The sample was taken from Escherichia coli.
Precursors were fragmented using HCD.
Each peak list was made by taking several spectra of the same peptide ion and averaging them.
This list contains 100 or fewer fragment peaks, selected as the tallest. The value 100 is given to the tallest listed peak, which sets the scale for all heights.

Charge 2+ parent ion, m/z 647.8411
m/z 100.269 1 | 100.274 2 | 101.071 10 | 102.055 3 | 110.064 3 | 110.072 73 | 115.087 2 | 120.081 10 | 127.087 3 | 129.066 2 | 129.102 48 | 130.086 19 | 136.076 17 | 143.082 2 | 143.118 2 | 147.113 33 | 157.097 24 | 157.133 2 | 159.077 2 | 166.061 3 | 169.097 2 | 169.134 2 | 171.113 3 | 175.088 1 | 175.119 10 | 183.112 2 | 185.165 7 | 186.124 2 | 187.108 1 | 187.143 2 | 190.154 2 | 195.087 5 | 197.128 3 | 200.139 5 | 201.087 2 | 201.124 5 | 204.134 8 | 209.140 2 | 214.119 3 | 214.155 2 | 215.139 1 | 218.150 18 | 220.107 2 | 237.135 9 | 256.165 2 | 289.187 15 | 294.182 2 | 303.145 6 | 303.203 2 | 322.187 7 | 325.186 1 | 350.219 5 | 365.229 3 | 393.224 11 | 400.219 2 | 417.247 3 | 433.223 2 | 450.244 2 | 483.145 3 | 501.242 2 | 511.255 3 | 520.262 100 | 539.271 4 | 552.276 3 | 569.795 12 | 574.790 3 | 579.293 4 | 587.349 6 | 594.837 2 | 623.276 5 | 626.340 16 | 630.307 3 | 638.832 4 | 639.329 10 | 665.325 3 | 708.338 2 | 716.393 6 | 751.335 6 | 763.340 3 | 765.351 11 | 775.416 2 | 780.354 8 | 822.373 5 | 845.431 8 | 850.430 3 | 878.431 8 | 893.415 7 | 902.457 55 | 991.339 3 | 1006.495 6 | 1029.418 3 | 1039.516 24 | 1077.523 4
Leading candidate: [+43.0058]-LVHGEEGLQAAK [99%]
Calculated monoisotopic mass: 1293.6677 Da; Backbone bonds with an ion: 11 of 11; From protein: Tyrosine--tRNA ligase (tyrS, P0AGJ9); Location: 310-321; Species: Escherichia coli; Order not shown by the fragments: none
Fragment ions: 101.07 (immonium Q); 102.06 (immonium E); 110.07 (immonium H); 115.09 (internal AA-CO); 129.10 (a(1)); 130.09 (y(1)-NH3); 143.08 (internal AA); 143.12 (internal GL-CO); 147.11 (y(1)); 157.10 (b(1)); 171.11 (internal GL); 195.09 (internal HG); 200.14 (y(2)-H2O); 201.12 (y(2)-NH3); 209.14 (internal VH-CO); 218.15 (y(2)); 237.14 (internal VH); 256.17 (b(2)); 289.19 (y(3)); 294.18 (y(6)(2+)); 365.23 (a(3)); 393.22 (b(3)); 400.22 (y(4)-NH3); 417.25 (y(4)); 450.24 (b(4)); 511.26 (y(10)-H2O(2+)); 520.26 (y(10)(2+)); 539.27 (b(10)(2+)); 569.80 (y(11)(2+)); 574.79 (b(11)(2+)); 579.29 (b(5)); 587.35 (y(6)); 638.83 (precursor-H2O(2+)); 639.33 (precursor-NH3(2+)); 708.34 (b(6)); 716.39 (y(7)); 765.35 (b(7)); 845.43 (y(8)); 850.43 (a(8)); 878.43 (b(8)); 902.46 (y(9)); 1006.50 (b(9)); 1039.52 (y(10)); 1077.52 (b(10))